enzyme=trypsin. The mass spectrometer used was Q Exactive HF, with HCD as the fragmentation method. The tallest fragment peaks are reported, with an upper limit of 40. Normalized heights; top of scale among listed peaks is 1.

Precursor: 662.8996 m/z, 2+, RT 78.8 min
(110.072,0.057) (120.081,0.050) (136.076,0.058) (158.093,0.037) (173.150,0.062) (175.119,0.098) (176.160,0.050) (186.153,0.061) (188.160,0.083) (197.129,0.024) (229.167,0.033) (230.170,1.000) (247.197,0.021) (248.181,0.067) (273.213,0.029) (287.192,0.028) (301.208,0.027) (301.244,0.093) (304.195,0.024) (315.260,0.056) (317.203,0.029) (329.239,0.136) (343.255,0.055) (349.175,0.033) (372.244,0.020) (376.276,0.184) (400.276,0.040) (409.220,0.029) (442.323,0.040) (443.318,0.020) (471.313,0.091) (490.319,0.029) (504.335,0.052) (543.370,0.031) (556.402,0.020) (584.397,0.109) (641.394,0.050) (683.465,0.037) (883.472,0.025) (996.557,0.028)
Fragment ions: 376.276 y1 +K[+229.1629] | 490.319 y2 +N | 883.472 y5 +TYE | 996.557 y6 +I | 329.239 b1 +[+229.1629]-V | 442.323 b2 +I | 543.370 b3 +T | 301.244 a1 | 136.076 imm. Y | 230.170 intact tag
Proposed peptide: [+229.1629]-VITYENK[+229.1629]
Chance of being right: 98%
Formula: C55[13C]8H103N11[15N]2O17; Theoretical neutral mass: 1323.7804 Da; Precursor mass error: +3.2 ppm; Explained intensity: 54%; Bond coverage: 5 of 6; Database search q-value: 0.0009; Order not fixed by the main ion series: Y4-E5